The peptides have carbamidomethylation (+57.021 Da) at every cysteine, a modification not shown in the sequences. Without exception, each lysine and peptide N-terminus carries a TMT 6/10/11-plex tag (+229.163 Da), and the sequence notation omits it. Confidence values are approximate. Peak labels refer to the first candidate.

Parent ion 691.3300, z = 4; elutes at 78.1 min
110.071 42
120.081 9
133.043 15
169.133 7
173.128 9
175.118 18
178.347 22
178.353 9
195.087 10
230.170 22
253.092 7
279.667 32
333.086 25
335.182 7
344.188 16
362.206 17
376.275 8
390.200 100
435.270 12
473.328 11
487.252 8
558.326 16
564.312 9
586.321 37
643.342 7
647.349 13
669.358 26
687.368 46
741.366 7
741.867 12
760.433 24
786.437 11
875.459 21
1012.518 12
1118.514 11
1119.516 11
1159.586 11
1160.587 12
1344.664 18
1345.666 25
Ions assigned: 175.118 [y1], 435.270 [y3], 564.312 [y4], 390.200 [b1], 487.252 [b2], 586.321 [b3], 687.368 [b4], 786.437 [b5], 1118.514 [b8], 647.349 [y5-CH4SO], 760.433 [y6-CH4SO], 875.459 [y7-CH4SO], 1012.518 [y8-CH4SO], 1159.586 [y9-CH4SO], 1344.664 [y11-CH4SO], 669.358 [b4-H2O], 362.206 [a1], 558.326 [a3], 195.087 [internal HG], 253.092 [internal HD], 333.086 [internal CGD], 110.071 [Imm-H], 120.081 [Imm-F], 133.043 [Imm-C(cam)], 230.170 [tag ion], 1119.516 [b8+i], 1160.587 [y9-CH4SO+i], 1345.666 [y11-CH4SO+i]
Proposed sequence: CPVTVCGDVHGQFHDLM[Oxidation]ELFR
Probability correct: 90%
Modifications: oxidation on M17
Chemical formula: C117[13C]4H185N32[15N]O35S3
Calculated monoisotopic mass: 2761.2978 Da
Mass error: -2.5 ppm
Matched intensity: 80%
Bonds covered: 9 of 20
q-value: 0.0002

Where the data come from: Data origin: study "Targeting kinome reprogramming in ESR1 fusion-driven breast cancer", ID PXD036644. Organisms in this study: Homo sapiens and Mus musculus. The sample: material: patient-derived xenograft tumor; clinical group: ER-positive breast cancer; fraction: 05. Digestion of the proteins employed trypsin. Spectra were recorded on LTQ Orbitrap using HCD fragmentation.